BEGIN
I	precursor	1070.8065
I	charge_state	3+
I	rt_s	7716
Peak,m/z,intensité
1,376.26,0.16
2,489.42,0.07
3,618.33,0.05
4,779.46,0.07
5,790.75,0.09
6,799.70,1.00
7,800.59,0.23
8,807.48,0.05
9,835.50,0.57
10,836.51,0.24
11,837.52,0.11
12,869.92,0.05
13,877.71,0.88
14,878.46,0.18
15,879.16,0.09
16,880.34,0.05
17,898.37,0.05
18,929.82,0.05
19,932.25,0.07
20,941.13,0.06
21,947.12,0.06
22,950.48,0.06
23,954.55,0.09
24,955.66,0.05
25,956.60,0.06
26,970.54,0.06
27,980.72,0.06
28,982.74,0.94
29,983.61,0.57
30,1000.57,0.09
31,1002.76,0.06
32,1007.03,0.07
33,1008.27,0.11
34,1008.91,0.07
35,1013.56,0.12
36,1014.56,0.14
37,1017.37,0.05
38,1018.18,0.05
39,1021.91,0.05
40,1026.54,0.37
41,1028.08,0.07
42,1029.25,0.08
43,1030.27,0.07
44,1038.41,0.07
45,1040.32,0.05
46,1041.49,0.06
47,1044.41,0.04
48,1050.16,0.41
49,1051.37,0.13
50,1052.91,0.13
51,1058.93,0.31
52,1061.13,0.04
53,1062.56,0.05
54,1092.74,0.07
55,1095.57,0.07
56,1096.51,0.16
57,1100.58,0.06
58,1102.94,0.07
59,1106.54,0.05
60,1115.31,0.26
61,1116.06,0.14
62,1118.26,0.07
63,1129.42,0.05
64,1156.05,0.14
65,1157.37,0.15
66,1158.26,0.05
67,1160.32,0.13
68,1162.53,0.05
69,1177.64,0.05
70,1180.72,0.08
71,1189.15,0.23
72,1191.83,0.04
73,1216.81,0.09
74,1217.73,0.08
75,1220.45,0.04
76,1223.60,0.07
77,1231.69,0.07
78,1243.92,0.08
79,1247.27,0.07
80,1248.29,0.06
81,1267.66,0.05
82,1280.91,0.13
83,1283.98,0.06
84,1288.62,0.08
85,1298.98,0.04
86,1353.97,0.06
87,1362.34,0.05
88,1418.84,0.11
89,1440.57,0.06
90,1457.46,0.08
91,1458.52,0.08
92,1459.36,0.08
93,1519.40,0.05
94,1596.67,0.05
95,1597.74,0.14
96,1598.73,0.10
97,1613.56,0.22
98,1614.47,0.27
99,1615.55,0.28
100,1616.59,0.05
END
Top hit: (+42.01)-MEDSM(+15.99)DMDM(+15.99)SPLRPQNYLFGC(+57.02)ELK(+229.16) 60%; alternatively (+42.01)-MEDSMDM(+15.99)DM(+15.99)SPLRPQNYLFGC(+57.02)ELK(+229.16) 20%; alternatively (+42.01)-MEDSM(+15.99)DM(+15.99)DMSPLRPQNYLFGC(+57.02)ELK(+229.16) 5%; alternatively (+42.01)-M(+15.99)EDSMDMDM(+15.99)SPLRPQNYLFGC(+57.02)ELK(+229.16) 5%
Source protein: Nucleophosmin (NPM1, P06748); Observed mass: 3209.398 Da
Identified fragments (first sequence):
y1: 376.26
y2: 489.42
y3: 618.33
y11(2+): 799.70
b13(2+): 807.48
y5: 835.50
y5 13C: 836.51
y12(2+): 877.71
b7: 898.37
y14(2+): 982.74
y15(2+): 1026.54
y7: 1095.57
b18(2+): 1115.31
y17(2+): 1157.37
b9: 1160.32
b20(2+): 1216.81
b10: 1247.27
b10 13C: 1248.29
b12: 1457.46
b12 13C: 1458.52
y23(2+): 1519.40
y11: 1597.74
y11 13C: 1598.73
b13: 1613.56
b13 13C: 1614.47

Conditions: In terms of species, the sample is from Homo sapiens. Experimental condition: fraction: 2. Proteolysis was carried out with trypsin. The fragmentation method was CID, and the measurements were made on Orbitrap Fusion Lumos. MS2 resolution: low (0.5 m/z tolerance).